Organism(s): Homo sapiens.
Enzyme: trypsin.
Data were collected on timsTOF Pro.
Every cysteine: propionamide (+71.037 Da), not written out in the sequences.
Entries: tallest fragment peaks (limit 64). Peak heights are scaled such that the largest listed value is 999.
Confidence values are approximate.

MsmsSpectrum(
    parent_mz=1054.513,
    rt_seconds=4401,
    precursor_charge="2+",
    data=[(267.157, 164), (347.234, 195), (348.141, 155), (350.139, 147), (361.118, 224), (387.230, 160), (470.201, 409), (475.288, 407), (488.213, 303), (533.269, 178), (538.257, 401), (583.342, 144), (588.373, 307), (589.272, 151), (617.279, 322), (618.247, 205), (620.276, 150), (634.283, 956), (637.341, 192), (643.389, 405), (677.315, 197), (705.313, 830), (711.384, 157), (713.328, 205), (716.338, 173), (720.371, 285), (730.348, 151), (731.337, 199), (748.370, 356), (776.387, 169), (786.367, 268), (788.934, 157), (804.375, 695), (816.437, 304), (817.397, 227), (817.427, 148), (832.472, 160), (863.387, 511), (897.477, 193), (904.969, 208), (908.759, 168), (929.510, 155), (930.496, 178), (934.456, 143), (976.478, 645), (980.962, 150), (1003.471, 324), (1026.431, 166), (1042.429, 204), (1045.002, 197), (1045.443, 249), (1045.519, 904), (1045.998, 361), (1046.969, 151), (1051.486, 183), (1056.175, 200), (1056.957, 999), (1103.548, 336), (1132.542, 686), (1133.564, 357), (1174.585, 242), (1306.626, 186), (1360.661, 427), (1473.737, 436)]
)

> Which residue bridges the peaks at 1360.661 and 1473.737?
The residue mass of leucine or isoleucine (L/I) is 113.084, which matches the gap of 113.076.

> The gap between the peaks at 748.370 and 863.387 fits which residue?
Taking the difference yields 115.017, in agreement with aspartate (D), residue mass 115.027.

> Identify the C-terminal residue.
Lysine, written K.

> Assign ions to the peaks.
y3 (347.234) | b5-H2O (470.201) | y4 (475.288) | b5 (488.213) | y9^2 (538.257) | y5 (588.373) | b6-H2O (617.279) | b6-NH3 (618.247) | a7 (720.371) | b7-H2O (730.348) | b7-NH3 (731.337) | b7 (748.370) | b8 (863.387) | b9 (976.478) | p-H2O^2 (1045.519) | p-NH3^2 (1045.998) | y10 (1132.542) | y12 (1360.661) | y13 (1473.737)

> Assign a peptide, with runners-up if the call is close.
SQNSAFLDIGDENEIQLSK
Estimated confidence: 0.99